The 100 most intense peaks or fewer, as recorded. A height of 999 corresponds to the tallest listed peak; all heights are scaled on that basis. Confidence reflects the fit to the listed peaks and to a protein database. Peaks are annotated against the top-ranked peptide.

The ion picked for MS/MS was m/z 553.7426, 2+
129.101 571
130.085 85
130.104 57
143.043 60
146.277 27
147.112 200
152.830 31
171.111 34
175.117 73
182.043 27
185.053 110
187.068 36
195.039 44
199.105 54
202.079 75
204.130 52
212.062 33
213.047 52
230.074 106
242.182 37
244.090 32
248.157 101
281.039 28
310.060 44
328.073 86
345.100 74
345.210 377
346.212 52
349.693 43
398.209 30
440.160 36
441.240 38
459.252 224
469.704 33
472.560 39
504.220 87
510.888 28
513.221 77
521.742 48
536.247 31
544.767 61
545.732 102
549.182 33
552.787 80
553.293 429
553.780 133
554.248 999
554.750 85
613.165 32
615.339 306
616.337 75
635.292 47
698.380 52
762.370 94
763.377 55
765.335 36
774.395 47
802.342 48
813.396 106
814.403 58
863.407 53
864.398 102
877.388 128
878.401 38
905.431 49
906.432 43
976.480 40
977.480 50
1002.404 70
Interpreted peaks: 147.112 (y1 +K), 248.157 (y2 +T), 345.210 (y3 +P), 459.252 (y4 +N), 615.339 (y6 +GV), 762.370 (y7 +M(ox)), 877.388 (y8 +D), 230.074 (b2 +DN), 345.100 (b3 +D), 129.101 (y1-H2O), 130.085 (y1-NH3), 441.240 (y4-H2O), 813.396 (y8-CH4SO), 212.062 (b2-H2O), 213.047 (b2-NH3), 328.073 (b3-NH3), 202.079 (a2), 521.742 (precursor-CH4SO²⁺), 130.104 (y1-H2O iso1), 346.212 (y3 iso1), 616.337 (y6 iso1), 763.377 (y7 iso1), 814.403 (y8-CH4SO iso1)
Interpretation: DNDM(ox)GVNPTK - very strong, 99%
Elemental formula: C43H71N13O19S
Intensity explained: 45%
Bond coverage: 7 of 9
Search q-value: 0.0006
Observed mass: 1105.471 Da

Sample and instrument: The peptides result from digestion with trypsin. Acquisition details: instrument Orbitrap Exploris 480, fragmentation HCD.